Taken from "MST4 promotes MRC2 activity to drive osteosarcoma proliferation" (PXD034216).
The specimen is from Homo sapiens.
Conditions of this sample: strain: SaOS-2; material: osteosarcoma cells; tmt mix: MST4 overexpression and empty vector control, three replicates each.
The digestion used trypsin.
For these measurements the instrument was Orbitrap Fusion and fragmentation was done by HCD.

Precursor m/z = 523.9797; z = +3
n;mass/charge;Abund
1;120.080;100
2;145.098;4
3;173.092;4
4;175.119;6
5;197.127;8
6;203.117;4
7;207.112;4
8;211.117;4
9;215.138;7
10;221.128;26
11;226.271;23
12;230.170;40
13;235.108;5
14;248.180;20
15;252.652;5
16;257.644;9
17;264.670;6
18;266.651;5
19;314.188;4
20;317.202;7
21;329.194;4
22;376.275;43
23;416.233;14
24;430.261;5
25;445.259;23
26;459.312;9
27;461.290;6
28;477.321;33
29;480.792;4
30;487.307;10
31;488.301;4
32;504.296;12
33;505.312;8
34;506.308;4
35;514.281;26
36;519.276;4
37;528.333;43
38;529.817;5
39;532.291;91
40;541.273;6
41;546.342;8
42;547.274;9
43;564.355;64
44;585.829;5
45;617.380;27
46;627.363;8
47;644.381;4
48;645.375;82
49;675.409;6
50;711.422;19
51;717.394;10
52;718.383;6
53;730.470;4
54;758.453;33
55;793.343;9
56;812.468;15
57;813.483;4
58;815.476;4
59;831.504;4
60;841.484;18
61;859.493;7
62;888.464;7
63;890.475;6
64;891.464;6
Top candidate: [+229.1629]-SQSLLTFSTK[+229.1629] (99%)
Monoisotopic mass: 1568.9180 Da | Mass error: -0.4 ppm | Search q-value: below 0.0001 | Organism: Homo sapiens | Neutral mass: 1568.917 Da | Order taken from the database: none
Annotated peaks: 120.080 (imm(F)); 197.127 (int(LT-H2O)); 207.112 (int(FS-CO)); 215.138 (int(LT)); 230.170 (intact tag); 235.108 (int(FS)); 317.202 (b1); 376.275 (y1); 445.259 (b2); 459.312 (y2-H2O); 477.321 (y2); 504.296 (a3); 514.281 (b3-H2O); 532.291 (b3); 546.342 (y3-H2O); 564.355 (y3); 617.380 (a4); 627.363 (y9²⁺); 645.375 (b4); 711.422 (y4); 758.453 (b5); 812.468 (y5)